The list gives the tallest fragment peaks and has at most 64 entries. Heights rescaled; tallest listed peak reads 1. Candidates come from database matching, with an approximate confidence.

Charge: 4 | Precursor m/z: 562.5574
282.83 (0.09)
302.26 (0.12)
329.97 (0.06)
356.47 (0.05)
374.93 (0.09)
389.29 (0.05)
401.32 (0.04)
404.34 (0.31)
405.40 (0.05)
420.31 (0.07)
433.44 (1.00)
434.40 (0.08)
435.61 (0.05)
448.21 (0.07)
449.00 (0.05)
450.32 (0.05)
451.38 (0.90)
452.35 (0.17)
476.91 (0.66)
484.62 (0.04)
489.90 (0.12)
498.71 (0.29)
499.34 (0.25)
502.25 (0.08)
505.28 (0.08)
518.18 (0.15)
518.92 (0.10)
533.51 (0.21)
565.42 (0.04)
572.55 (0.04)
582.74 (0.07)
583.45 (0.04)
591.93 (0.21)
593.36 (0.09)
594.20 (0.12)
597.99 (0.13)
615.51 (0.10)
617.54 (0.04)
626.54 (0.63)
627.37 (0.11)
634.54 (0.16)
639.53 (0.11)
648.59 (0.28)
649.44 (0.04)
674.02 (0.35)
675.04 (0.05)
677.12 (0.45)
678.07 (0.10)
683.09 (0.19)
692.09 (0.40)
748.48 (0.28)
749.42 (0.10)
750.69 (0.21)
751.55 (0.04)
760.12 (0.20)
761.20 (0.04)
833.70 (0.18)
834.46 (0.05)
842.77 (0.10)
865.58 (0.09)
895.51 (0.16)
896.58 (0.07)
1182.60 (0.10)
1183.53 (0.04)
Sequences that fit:
1) [+304.2054]-VTN[+0.9840]GAFTGEISPGM[+15.9949]IK[+304.2054]: 0.50
2) [+304.2054]-VTN[+0.9840]GAFTGEISP[+15.9949]GMIK[+304.2054]: 0.45
The fragments leave the site open.
Fragment annotation, taking the likeliest candidate: y1 451.38, y2++ 282.83, y3++ 356.47, y5 865.58, y6++ 476.91, y7++ 533.51, y8++ 597.99, y9++ 626.54, y10++ 677.12, y11++ 750.69, b1 404.34, b2 505.28, b5 748.48, b5++ 374.93, b6 895.51, b9 1182.60, b9++ 591.93, b10++ 648.59, b11++ 692.09, b14++ 842.77, y9-H2O++ 617.54, b10-H2O++ 639.53, b11-H2O++ 683.09, b13-H2O++ 760.12, b14-H2O++ 833.70, y5++ or y1-H2O 433.44, b1 iso1 405.40, y1 iso1 452.35, b5 iso1 749.42, b6 iso1 896.58, b9 iso1 1183.53

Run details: Species: Rattus rattus. Digest: trypsin. Mass spectrometer LTQ Orbitrap Velos, fragmentation CID. Low-resolution MS/MS; allow 0.5 m/z on fragment masses.